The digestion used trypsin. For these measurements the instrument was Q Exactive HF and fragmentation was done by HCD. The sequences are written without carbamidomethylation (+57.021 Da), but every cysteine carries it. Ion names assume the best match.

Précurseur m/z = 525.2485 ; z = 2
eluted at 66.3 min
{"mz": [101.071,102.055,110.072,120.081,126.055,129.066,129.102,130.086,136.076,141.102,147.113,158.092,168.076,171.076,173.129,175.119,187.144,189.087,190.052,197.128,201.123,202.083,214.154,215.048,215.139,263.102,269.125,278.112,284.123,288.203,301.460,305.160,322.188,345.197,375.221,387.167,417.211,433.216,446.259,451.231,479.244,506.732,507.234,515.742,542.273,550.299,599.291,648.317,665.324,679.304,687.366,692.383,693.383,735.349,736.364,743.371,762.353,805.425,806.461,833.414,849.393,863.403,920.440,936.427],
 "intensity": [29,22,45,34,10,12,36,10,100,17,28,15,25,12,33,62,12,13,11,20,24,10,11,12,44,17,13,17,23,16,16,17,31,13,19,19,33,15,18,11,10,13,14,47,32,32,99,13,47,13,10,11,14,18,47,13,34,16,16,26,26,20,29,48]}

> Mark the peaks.
175.119 → y1
322.188 → y2
451.231 → y3
550.299 → y4
665.324 → y5
736.364 → y6
833.414 → y7
417.211 → y7(2+)
920.440 → y8
158.092 → y1-17
305.160 → y2-17
433.216 → y3-18
102.055 → a1
189.087 → a2
284.123 → PAD internal
120.081 → imm. F

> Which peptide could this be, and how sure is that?
ESPADVEFR (prob. 99%)

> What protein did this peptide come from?
Signal-regulatory protein beta 1 (SIRPB1, A0A0B8RZ60), residues 121 to 129.